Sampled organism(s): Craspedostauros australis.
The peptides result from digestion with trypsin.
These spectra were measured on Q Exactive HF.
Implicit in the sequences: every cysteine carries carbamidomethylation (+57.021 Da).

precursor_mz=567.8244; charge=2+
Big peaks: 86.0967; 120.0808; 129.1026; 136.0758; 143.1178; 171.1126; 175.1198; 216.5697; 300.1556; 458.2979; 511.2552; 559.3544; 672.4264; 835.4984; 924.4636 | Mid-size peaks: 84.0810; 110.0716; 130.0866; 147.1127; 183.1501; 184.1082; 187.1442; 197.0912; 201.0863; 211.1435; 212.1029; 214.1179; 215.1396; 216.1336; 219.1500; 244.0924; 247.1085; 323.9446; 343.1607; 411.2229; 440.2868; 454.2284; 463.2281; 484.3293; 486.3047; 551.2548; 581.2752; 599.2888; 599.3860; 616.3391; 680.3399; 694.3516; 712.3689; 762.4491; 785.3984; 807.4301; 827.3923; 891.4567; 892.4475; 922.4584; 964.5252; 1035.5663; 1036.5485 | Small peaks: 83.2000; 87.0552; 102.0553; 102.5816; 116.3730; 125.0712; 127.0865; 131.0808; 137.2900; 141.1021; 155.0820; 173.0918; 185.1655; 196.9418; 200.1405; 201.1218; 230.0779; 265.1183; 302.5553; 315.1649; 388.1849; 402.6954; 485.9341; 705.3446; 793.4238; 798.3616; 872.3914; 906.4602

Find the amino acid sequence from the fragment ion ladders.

For the precursor at m/z 567.8244 in charge state 2+, the neutral mass is 1133.634 Da.

Stepping through the y ions from the C-terminus, beginning from water plus a proton (19.018):
y1 147.1127: +128.0949 = K
y? 458.2979: +311.1852 = a gap (residues unknown)
y? 559.3544: +101.0565 = T
y? 672.4264: +113.0720 = L/I
y? 835.4984: +163.0720 = Y
y? 964.5252: +129.0268 = E
y? 1035.5663: +71.0411 = A
From the last y ion up to MH+: 99.08 = V

b series, read from the N-terminus, beginning at a proton (1.007):
b2 171.1126: +170.1053 = a gap that could be A + V, or G + L/I
b3 300.1556: +129.0430 = E

Reading, N- to C-terminus: VAEYLT(311.1852 Da)K (unresolved stretches are given as masses). Leu and Ile weigh the same, so both are written L.

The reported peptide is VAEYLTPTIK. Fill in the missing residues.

The gap of 311.1852 is PTI, calculated 311.185.
Whole peptide: calculated 1133.633 Da, measured 1133.634.

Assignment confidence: near certain
Ion assignments: 171.1126 [b2], 86.0967 [L/I immonium], 143.1178 [a2], 458.2979 [y4], 129.1026 [y1-18], 835.4984 [y7], 672.4264 [y6], 559.3544 [y5], 136.0758 [Y immonium], 300.1556 [b3], 964.5252 [y8], 147.1127 [y1], 84.0810 [K-17 immonium], 440.2868 [y4-18], 1035.5663 [y9], 130.0866 [y1-17], 102.0553 [E immonium]